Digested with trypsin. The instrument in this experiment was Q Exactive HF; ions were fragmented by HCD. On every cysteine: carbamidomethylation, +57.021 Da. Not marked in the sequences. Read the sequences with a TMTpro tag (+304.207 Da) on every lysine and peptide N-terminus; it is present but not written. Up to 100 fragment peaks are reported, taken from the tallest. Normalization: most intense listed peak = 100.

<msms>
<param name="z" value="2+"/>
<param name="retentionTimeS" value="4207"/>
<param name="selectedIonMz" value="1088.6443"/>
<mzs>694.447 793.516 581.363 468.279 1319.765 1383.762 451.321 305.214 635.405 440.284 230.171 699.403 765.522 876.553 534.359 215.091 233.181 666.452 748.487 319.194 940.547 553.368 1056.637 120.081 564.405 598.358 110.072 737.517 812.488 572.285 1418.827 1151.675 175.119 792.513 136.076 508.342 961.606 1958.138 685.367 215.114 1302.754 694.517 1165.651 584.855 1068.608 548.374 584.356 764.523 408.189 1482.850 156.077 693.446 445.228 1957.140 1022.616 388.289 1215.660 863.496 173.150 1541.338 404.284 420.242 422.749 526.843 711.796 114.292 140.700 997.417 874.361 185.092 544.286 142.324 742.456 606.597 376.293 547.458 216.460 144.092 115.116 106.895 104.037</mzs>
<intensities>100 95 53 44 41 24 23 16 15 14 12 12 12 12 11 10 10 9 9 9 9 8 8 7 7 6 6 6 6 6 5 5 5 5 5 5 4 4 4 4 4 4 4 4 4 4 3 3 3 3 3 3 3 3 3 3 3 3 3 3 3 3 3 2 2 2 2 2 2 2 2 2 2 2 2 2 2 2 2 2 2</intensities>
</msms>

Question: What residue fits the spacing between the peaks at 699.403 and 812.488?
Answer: The gap amounts to 113.085; the matching residue is leucine or isoleucine (L/I) at residue mass 113.084.

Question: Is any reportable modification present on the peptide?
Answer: Yes, this peptide has oxidation on M13.

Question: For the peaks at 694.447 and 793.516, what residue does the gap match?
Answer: The gap equals 99.069 and corresponds to valine (V), which has a residue mass of 99.068.

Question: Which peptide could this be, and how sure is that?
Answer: YLLVPAFQGALTM[Oxidation]K, 99%

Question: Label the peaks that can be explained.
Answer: 120.081 = F immonium | 136.076 = Y immonium | 305.214 = tag ion | 440.284 = a1 | 451.321 = y1 | 468.279 = b1 | 534.359 = y2-CH4SO | 553.368 = a2 | 572.285 = PAFQGA internal | 581.363 = b2 | 598.358 = y2 | 635.405 = y3-CH4SO | 666.452 = a3 | 694.447 = b3 | 699.403 = y3 | 748.487 = y4-CH4SO | 765.522 = a4 | 793.516 = b4 | 812.488 = y4 | 876.553 = y6-CH4SO | 940.547 = y6 | 961.606 = b6 | 1056.637 = p-CH4SO^2 | 1068.608 = y7 | 1151.675 = y8-CH4SO | 1319.765 = y10-CH4SO | 1383.762 = y10 | 1418.827 = y11-CH4SO

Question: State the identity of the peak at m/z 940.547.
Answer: The peak at m/z 940.547 is y6: the last 6 residues (GALTMK), charge 1+.

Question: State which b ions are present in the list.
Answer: b1, b2, b3, b4 and b6.